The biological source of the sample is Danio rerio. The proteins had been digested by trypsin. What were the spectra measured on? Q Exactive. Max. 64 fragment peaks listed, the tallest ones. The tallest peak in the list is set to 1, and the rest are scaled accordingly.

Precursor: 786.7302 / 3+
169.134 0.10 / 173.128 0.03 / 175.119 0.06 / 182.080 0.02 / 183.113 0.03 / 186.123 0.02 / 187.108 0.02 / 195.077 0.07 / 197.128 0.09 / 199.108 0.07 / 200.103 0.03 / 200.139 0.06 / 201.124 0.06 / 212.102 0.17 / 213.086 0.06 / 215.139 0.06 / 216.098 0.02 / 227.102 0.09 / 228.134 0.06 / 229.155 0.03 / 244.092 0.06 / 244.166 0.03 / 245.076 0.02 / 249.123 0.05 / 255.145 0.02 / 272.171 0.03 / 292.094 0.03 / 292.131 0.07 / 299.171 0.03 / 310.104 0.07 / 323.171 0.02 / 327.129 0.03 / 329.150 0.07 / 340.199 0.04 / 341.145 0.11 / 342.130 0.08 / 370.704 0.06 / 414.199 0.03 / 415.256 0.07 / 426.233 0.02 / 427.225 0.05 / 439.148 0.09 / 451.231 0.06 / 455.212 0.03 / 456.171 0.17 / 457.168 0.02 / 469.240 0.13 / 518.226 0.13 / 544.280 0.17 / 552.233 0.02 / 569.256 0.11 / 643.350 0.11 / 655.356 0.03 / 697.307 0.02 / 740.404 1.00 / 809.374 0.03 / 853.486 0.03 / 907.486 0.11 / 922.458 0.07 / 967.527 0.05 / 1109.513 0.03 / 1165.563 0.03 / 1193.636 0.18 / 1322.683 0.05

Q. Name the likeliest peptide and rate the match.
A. NPDEIQPNKEPENIPVGTNPR (confidence 99%)

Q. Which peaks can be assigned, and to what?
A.
  169.134 internal PV-28
  175.119 y1
  195.077 b2-17
  197.128 internal PV
  199.108 internal EP-28
  200.139 internal NI-28
  212.102 b2
  213.086 internal PD
  216.098 internal TN
  227.102 internal EP
  228.134 internal NI
  244.092 internal EN
  245.076 internal DE
  255.145 y2-17
  272.171 y2
  310.104 b3-17
  327.129 b3
  340.199 internal PNK
  341.145 internal PEN
  342.130 internal PDE
  370.704 y7^2
  439.148 b4-17
  455.212 internal PDEI
  456.171 b4
  469.240 internal PNKE
  544.280 y5
  552.233 b5-17
  569.256 b5
  643.350 y6
  697.307 b6
  740.404 y7
  853.486 y8
  967.527 y9
  1193.636 y11

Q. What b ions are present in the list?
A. b2, b3, b4, b5 and b6.

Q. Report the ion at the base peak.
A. What appears at m/z 740.404 is y7, namely the last 7 residues (PVGTNPR), charge 1+.

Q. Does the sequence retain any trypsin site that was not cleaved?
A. No cut occurred after K9, so the count is 1.